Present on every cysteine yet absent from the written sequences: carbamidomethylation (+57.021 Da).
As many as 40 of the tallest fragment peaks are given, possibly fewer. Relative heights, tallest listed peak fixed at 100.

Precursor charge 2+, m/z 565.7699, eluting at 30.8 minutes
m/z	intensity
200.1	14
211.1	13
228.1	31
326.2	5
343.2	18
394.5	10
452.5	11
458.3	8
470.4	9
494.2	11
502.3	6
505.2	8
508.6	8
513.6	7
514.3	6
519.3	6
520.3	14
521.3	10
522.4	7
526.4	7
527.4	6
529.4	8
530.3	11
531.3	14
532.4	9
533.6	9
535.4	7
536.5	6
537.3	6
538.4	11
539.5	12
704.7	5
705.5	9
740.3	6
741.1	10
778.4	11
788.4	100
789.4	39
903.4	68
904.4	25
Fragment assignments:
788.4  y7
903.4  y8
789.4  y7 13C
228.1  b2
904.4  y8 13C
343.2  b3
200.1  a2
211.1  b2-NH3
452.5  y8 2+
505.2  y4
740.3  b7
326.2  b3-NH3
Hits:
1. NLDPSVNDEK (confident)
PTMs: none; Molecular formula: C46H75N13O20; Theoretical neutral mass: 1129.5251 Da; Precursor mass error: +0.1 ppm; Explained intensity: 58%; Protein match: Polyadenylate-binding protein (TCDM_00069, V5DUJ1); Residues: 190-199; Protein's organism: Trypanosoma cruzi; Residues whose order the peaks leave open: N1-L2, P4-V6, D8-K10

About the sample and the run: Sample origin: Trypanosoma cruzi Dm28c. Recorded for this sample: strain: Dm28c; genotype: wild type. The proteins had been digested by trypsin. The spectra were recorded on LTQ Orbitrap XL ETD. Fragment masses are of low resolution, good to about 0.5 m/z.